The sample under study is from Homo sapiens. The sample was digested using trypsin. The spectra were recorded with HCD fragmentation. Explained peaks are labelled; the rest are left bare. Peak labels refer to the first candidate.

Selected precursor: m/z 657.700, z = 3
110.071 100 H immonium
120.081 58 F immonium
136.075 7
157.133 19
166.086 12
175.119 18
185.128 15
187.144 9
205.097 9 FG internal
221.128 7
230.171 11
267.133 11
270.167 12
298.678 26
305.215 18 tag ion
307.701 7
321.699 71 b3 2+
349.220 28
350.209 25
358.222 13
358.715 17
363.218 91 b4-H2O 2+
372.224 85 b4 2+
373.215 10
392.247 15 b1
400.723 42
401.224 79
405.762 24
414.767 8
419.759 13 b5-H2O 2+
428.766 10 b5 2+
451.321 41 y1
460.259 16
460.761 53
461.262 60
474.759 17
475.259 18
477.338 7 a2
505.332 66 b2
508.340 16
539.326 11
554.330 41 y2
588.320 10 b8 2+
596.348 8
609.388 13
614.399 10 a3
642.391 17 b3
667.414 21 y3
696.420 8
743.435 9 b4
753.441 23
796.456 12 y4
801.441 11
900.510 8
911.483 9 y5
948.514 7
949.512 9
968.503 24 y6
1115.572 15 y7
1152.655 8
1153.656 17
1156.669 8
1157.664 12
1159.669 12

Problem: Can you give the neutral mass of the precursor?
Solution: By the relation M = (m/z − 1.00728) × 3, M is 1970.078 Da.

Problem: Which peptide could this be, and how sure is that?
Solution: [TMTpro]-SLHTLFGDELCK[TMTpro]
Probability correct: 99%

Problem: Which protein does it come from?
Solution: Albumin (ALB, P02769, Bos taurus), residues 89 to 100.

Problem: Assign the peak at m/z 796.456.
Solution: m/z: 796.456 | Ion: y4 | Description: the last 4 residues (ELCK), charge 1+

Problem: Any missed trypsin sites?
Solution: Count: 0.

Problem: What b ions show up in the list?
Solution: b1, b2, b3, b4, b5 and b8.